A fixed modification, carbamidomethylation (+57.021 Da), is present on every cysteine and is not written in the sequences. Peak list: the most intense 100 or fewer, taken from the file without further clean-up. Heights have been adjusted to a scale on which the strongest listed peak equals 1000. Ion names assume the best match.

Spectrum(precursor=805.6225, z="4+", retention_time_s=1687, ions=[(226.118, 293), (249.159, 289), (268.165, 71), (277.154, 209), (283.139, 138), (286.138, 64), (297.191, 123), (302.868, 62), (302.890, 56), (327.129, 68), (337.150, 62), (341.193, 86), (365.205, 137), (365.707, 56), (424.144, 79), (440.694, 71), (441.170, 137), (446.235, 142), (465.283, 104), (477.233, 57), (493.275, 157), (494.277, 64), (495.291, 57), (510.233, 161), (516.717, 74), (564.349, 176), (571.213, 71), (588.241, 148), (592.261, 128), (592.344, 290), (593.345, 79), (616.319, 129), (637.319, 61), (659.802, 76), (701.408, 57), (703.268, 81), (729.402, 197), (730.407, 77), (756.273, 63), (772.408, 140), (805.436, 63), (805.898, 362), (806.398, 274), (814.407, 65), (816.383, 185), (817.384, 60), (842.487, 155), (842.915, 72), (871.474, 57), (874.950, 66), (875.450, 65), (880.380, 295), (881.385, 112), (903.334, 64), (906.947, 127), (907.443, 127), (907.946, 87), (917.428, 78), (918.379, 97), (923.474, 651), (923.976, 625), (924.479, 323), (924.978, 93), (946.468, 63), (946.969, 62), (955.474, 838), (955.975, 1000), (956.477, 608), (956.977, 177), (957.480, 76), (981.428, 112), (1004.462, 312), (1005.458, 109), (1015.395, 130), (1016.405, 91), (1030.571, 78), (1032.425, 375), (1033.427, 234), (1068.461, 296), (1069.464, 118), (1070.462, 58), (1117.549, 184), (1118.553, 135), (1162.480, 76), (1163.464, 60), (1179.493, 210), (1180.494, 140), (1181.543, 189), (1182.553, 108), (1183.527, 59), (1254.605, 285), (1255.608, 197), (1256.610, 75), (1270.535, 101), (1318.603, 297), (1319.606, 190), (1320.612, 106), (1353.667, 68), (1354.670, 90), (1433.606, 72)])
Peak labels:
510.233: y4
880.380: y8
440.694: y8(2+)
981.428: y9 +T
1068.461: y10 +S
1181.543: y11 +L
1318.603: y12 +H
659.802: y12(2+)
814.407: y15(2+) +PLV
842.915: y16(2+) +G
906.947: y18(2+) +GA
955.474: y19(2+) +P
637.319: y19(3+)
277.154: b2 +IY
477.233: b4 +AE
592.261: b5 +D
918.379: b8 +PDN
1032.425: b9 +N
1179.493: b10 +F
446.235: y4-64
816.383: y8-64
917.428: y9-64
1004.462: y10-64
1117.549: y11-64
1254.605: y12-64
1353.667: y13-64
874.950: y18-64(2+)
923.474: y19-64(2+)
946.468: y19-18(2+)
1015.395: b9-17
249.159: a2
226.118: internal-PGA
268.165: internal-GPL
283.139: internal-PGAG
286.138: internal-STP
327.129: internal-PDN
441.170: internal-PDNN
493.275: internal-PGAGPL
588.241: internal-PDNNF
494.277: internal-PGAGPL+i
817.384: y8-64+i
875.450: y18-64(2+)+i
881.385: y8+i
907.443: y18(2+)+i
907.946: y18(2+)+2i
923.976: y19-64(2+)+i
924.479: y19-64(2+)+2i
924.978: y19-64(2+)+3i
946.969: y19-18(2+)+i
955.975: y19(2+)+i
956.477: y19(2+)+2i
956.977: y19(2+)+3i
1005.458: y10-64+i
1016.405: b9-17+i
1033.427: b9+i
1069.464: y10+i
1070.462: y10+2i
1118.553: y11-64+i
1180.494: b10+i
1182.553: y11+i
1255.608: y12-64+i
1256.610: y12-64+2i
1319.606: y12+i
1320.612: y12+2i
1354.670: y13-64+i
Assignment: IYAEDPDNNFMPGAGPLVHLSTPSADM(ox)STR - confident
Mods: oxidation on M27
Calculated monoisotopic mass: 3218.4649 Da
Error: -1.2 ppm
Bonds covered: 16 of 29
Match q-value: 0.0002
Protein match: Methylcrotonoyl-CoA carboxylase subunit alpha, mitochondrial (Mccc1, Q99MR8)
Residues: 382-411
Species: Mus musculus
Observed mass: 3218.461 Da
Order taken from the database: I1-Y2, A3-E4, P6-N8, G13-A14, P16-V18, P23-D26, M27-R30

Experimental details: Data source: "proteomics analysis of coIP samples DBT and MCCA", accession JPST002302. Species: Mus musculus. Sample details: genotype: wild type; treatment: anti-MCCA antibody pull-down. Enzyme used for proteolysis: trypsin. Instrument: Q Exactive, HCD.